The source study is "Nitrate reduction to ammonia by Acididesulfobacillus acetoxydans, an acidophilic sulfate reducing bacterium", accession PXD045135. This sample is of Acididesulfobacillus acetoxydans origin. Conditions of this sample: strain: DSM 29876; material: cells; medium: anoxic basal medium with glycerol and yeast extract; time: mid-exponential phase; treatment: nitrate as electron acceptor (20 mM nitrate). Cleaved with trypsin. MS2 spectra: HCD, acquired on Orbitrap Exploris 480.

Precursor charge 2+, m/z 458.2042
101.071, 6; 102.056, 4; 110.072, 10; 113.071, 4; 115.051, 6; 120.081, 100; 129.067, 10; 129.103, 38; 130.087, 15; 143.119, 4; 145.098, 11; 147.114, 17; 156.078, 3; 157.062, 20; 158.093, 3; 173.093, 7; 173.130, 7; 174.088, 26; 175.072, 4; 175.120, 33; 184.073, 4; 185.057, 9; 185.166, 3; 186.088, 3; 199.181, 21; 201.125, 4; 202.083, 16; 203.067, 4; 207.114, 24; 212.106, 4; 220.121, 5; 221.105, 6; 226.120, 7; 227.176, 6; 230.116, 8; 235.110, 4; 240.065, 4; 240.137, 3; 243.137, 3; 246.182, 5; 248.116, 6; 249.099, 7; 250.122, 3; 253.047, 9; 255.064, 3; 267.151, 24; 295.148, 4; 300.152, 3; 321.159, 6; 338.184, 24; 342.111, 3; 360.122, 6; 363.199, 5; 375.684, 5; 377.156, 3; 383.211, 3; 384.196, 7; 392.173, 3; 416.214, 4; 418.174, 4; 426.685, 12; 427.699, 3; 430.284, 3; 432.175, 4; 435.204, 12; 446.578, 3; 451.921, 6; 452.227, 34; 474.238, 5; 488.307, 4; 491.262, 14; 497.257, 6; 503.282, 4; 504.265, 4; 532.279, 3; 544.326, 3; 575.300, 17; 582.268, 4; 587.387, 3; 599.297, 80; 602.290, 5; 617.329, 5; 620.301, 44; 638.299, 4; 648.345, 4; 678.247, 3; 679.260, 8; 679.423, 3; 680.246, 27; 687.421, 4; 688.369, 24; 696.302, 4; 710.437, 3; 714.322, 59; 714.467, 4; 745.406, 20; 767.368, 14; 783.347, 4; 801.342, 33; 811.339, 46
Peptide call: NSDFNYR 0.99
Modifications: none | Chemical formula: C39H54N12O14 | Error: +6.1 ppm | Matched intensity: 37% | Observed mass: 914.394 Da | Residues the ladder does not order: N1-S2
Fragment matches: 120.081: imm. F, 599.297: y4, 714.322: y5, 452.227: y3, 175.120: y1, 174.088: a2, 338.184: y2, 202.083: b2, 435.204: y3-NH3, 185.057: b2-NH3, 321.159: y2-NH3, 783.347: y6-H2O, 582.268: y4-NH3, 184.073: b2-H2O, 158.093: y1-NH3, 392.173: y6-H2O^2+, 300.152: y4^2+